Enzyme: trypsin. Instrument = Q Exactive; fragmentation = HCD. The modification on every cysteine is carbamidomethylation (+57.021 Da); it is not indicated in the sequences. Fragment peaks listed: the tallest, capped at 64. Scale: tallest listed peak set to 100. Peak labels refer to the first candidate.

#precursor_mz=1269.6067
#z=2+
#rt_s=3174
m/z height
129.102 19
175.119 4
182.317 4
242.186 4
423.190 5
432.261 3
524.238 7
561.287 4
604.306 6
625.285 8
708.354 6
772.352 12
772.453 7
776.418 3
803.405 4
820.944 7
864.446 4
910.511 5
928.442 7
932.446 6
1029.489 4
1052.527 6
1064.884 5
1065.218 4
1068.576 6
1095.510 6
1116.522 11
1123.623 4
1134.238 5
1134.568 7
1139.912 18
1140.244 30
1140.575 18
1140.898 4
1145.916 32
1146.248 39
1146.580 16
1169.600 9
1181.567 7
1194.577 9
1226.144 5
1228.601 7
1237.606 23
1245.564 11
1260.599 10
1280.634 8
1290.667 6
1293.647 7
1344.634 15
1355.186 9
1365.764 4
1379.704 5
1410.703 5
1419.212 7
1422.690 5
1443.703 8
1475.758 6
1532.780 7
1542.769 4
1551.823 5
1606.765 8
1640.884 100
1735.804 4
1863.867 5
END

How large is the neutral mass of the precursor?
2537.199 Da; that is (m/z − 1.00728) times 2.

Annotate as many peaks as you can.
y1-18 at 129.102, b2 at 242.186, y3 at 423.190, b3 at 432.261, y4 at 524.238, y5-64 at 561.287, b5 at 604.306, y5 at 625.285, y6-64 at 708.354, y6 at 772.352, b8 at 803.405, y8-64 at 864.446, y8 at 928.442, b9 at 932.446, y9 at 1029.489, y10-64 at 1052.527, b10 at 1095.510, y10 at 1116.522, y11-64 at 1181.567, b11 at 1194.577, precursor-64^2 at 1237.606, y11 at 1245.564, precursor-18^2 at 1260.599, y12-64 at 1280.634, b12 at 1293.647, y12 at 1344.634, y13-64 at 1379.704, b13 at 1422.690, y13 at 1443.703, y14-64 at 1542.769, y14 at 1606.765, y15 at 1735.804, y17 at 1863.867

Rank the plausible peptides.
IKW(+3.99)GDAGAEYVVESTGVFTTM(+15.99)EK
How sure: 90%

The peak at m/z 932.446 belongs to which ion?
The peak at m/z 932.446 comes from b9, that is, the first 9 residues (IKWGDAGAE), charge 1+.

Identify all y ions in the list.
y3, y4, y5, y6, y8, y9, y10, y11, y12, y13, y14, y15 and y17.